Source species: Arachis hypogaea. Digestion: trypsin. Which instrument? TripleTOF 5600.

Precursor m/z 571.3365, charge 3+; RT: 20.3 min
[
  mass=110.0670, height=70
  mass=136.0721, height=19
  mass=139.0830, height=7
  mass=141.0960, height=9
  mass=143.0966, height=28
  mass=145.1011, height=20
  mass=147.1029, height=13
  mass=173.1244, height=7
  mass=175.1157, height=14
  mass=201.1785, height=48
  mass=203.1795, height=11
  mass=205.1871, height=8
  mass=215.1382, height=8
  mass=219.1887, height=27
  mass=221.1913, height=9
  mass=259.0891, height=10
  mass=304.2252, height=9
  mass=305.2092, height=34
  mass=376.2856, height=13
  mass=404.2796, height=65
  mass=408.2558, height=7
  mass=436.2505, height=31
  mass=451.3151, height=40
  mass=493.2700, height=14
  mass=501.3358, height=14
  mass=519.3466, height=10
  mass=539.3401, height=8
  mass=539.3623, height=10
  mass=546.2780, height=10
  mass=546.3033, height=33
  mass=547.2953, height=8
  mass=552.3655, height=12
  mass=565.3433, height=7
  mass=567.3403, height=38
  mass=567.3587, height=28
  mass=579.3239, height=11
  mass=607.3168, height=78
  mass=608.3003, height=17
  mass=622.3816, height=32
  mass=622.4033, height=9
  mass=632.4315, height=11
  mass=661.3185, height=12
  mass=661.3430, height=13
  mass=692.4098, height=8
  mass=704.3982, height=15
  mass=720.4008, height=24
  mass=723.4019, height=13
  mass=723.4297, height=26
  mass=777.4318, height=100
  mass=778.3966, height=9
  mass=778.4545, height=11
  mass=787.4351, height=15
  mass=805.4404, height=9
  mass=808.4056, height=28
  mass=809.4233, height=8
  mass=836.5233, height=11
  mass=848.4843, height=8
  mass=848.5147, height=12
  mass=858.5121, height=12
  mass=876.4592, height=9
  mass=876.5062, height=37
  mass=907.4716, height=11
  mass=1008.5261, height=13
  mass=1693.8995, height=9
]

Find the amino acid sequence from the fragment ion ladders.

Precursor m/z 571.3365 at 3+ works out to 1710.988 Da neutral mass.

y ladder as read from the C-terminus, with water plus a proton (19.018) as the base:
y1 451.3151: +432.2973 = K(+304.21)
y3 622.3816: +171.0665 = a gap that fits G + N (order open)
y4 723.4297: +101.0481 = T
y5 836.5233: +113.0936 = L/I
From the final y ion to the whole peptide (MH+): 875.47 = an unresolved gap

The b-ion series, read from the N-terminus, with a start of 1.007 (one proton):
b1 436.2505: +435.2432 = M with the terminal +304.21
b2 493.2700: +57.0195 = G
b3 607.3168: +114.0468 = N
b4 720.4008: +113.0840 = L/I
b5 777.4318: +57.0310 = G
b6 876.5062: +99.0744 = V

The steps fix [iTRAQ8plex]-MGNLGVLT[171.0665]K[iTRAQ8plex], where a mass stands for residues that they leave open. Read L as L or I.

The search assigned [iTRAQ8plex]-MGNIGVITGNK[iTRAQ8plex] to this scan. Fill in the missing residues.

171.0665 Da is GN, whose residues add up to 171.064.
The peptide's calculated mass is 1710.991 Da.

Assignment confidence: almost certain, 99%
Peak annotations: a1 (408.26), b1 (436.25), y1 (451.32), b2 (493.27), parent-H2O^3 (565.34), a3 (579.32), b3 (607.32), y3 (622.38), a4 (692.41), b4 (720.40), y4 (723.43), b5 (777.43), y5 (836.52), b6 (876.51)